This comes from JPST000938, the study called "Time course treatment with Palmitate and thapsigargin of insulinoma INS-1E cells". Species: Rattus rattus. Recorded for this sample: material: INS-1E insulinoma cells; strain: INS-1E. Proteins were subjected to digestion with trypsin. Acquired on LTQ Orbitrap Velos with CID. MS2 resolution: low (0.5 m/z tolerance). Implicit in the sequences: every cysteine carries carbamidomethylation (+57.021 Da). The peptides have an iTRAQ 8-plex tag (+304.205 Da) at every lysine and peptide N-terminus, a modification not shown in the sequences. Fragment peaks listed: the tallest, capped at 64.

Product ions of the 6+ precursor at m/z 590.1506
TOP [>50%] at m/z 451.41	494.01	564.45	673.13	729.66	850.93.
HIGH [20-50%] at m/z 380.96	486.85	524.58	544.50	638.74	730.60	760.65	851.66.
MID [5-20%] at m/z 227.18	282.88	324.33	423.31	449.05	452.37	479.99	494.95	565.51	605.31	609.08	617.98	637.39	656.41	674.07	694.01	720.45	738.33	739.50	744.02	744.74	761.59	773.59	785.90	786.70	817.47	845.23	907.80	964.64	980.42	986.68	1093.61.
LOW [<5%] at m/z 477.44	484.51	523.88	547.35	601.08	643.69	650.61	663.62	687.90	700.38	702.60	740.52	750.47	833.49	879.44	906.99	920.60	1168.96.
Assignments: {"282.88": "y2++", "380.96": "y4++", "451.41": "y1+", "452.37": "y1+ iso1", "479.99": "b5++", "494.01": "y6++", "544.50": "b6++ or y7++", "564.45": "y2+", "565.51": "y2+ iso1", "601.08": "y8++", "609.08": "b7++", "663.62": "y3+", "673.13": "b8++", "700.38": "b3-NH3+", "729.66": "b9++", "760.65": "y4+", "761.59": "y4+ iso1", "785.90": "b10++", "850.93": "b11++", "906.99": "b12++", "964.64": "b13++", "986.68": "y6+"}
Possible peptides:
1) QHFIQEEQILEIDCTM(+15.99)LTPEPVLK	99%
PTMs: oxidation on M16
Molecular formula: C143[13C]14H255N37[15N]2O48S2
Monoisotopic mass: 3534.8564 Da
Error: +1.0 ppm
Share of listed intensity explained: 62%
Bond coverage: 14 of 23
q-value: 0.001
Protein: Glycine--tRNA ligase (Gars1, Q5I0G4)
Location: 156-179
Observed mass: 3534.860 Da
Residues whose order the peaks leave open: Q1-Q5, C14-M16, L17-T18, P19-E20